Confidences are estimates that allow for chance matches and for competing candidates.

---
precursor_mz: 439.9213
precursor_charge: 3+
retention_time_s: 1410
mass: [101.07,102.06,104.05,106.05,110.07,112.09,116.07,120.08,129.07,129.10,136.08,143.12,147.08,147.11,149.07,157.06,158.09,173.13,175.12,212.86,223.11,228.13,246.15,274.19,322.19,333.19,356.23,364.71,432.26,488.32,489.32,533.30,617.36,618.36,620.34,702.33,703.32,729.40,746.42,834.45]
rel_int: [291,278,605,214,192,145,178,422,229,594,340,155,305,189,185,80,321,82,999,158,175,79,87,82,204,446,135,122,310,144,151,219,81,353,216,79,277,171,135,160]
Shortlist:
- KLNITQSTVSAR (confidence 99%)
Calculated monoisotopic mass: 1316.7412 Da | Bonds covered: 7 of 11 | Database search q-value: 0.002 | Observed mass: 1316.742 Da
Peak assignments:
mz,ion
101.07,Q immonium
112.09,R-NH3 immonium
158.09,y1-NH3
175.12,y1
246.15,y2
333.19,y3
356.23,b3
432.26,y4
533.30,y5
620.34,y6

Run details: The biological material was derived from Hyphomicrobium sp. MC8b. The sample: strain: MC8b; material: cells; medium: mineral minimal medium; time: exponential phase; genome: PRJEB40967. The protein sample was treated with trypsin for digestion. Source instrument: Q Exactive HF.